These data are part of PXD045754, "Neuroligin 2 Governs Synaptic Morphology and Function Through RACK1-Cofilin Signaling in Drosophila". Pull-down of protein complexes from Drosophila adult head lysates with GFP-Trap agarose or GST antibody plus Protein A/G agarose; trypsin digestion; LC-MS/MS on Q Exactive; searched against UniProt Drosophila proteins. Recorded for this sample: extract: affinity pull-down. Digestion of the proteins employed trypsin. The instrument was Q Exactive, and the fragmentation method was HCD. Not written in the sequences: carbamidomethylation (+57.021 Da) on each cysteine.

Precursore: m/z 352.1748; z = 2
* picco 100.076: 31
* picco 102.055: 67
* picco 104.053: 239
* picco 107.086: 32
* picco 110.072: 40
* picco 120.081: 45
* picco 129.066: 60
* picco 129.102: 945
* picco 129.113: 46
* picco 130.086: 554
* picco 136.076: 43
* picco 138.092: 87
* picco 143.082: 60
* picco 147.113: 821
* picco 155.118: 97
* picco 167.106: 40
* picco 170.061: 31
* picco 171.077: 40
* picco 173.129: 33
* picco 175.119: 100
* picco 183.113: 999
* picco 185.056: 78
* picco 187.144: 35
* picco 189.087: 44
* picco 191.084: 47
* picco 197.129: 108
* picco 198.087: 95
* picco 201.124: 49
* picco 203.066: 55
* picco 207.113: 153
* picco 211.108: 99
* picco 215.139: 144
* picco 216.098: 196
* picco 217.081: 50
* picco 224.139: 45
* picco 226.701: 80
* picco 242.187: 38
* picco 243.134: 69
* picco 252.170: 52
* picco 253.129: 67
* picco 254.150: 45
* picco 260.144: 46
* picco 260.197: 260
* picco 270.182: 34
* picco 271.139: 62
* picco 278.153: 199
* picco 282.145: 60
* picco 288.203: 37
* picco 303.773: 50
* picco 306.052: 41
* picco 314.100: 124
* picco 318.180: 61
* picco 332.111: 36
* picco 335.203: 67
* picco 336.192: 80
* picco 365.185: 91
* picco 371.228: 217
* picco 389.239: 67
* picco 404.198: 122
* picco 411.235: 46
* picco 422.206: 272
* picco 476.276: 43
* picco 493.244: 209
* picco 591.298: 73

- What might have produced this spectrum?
  (-17.03)-QVAGSMK
Chance of being right: 99%
Competing matches: none close

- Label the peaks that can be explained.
  104.05 (immonium M), 129.07 (int AG), 129.10 (y(1)-H2O), 130.09 (y(1)-NH3), 147.11 (y(1)), 183.11 (a(2)), 198.09 (int AGS-H2O), 211.11 (b(2)), 216.10 (int AGS), 254.15 (a(3)), 260.14 (y(2)-H2O), 278.15 (y(2)), 282.15 (b(3)), 365.19 (y(3)), 404.20 (y(4)-H2O), 422.21 (y(4)), 493.24 (y(5))

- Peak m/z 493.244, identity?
  Ion: y(5). m/z: 493.244. Corresponds to the last 5 residues (AGSMK), charge 1+.

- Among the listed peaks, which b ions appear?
  b2 and b3.